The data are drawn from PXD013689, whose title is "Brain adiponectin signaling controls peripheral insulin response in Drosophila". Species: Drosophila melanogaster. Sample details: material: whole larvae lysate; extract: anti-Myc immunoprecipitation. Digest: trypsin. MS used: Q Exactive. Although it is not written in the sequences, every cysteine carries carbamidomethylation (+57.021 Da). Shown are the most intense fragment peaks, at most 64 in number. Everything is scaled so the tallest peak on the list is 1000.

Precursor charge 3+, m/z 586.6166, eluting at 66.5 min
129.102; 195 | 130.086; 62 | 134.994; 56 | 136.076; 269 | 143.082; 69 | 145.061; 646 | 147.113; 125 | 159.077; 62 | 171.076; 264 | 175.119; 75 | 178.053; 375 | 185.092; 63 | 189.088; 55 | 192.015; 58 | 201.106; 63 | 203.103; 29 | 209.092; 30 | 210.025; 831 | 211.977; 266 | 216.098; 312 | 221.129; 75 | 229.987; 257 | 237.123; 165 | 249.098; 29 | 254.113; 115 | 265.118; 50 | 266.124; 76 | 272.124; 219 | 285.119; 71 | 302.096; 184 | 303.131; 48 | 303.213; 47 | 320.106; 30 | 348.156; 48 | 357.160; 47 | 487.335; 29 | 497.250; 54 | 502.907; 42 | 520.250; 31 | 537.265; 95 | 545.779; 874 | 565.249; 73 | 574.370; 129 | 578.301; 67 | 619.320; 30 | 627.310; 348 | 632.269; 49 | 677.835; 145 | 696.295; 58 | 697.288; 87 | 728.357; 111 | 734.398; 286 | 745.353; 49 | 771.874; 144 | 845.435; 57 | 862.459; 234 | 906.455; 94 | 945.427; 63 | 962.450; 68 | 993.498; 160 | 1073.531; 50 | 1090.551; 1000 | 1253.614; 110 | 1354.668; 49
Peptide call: SGASTTYPMQCSALRK, probability 99%
PTMs: only the fixed ones | Precursor mass error: +2.5 ppm | Matched intensity: 64% | Source protein: Eukaryotic translation initiation factor 5A (eEF5, Q9GU68) | Location: 13-28 | Protein's organism: Drosophila melanogaster | Measured neutral mass: 1756.828 Da
Annotated peaks: {"147.11": "y(1)", "303.21": "y(2)", "487.34": "y(4)", "574.37": "y(5)", "734.40": "y(6)", "862.46": "y(7)", "993.50": "y(8)", "497.25": "y(8)++", "1090.55": "y(9)", "545.78": "y(9)++", "1253.61": "y(10)", "627.31": "y(10)++", "1354.67": "y(11)", "677.84": "y(11)++", "728.36": "y(12)++", "771.87": "y(13)++", "145.06": "b(2)", "216.10": "b(3)", "303.13": "b(4)", "129.10": "y(1)-H2O", "130.09": "y(1)-NH3", "845.44": "y(7)-NH3", "1073.53": "y(9)-NH3", "537.27": "y(9)-NH3++", "285.12": "b(4)-H2O", "159.08": "int(AS)", "171.08": "int(ST-H2O)", "185.09": "int(TT-H2O)", "189.09": "int(ST)", "203.10": "int(TT)", "237.12": "int(TY-CO)", "265.12": "int(TY)", "357.16": "int(PMQ)", "136.08": "imm. Y"}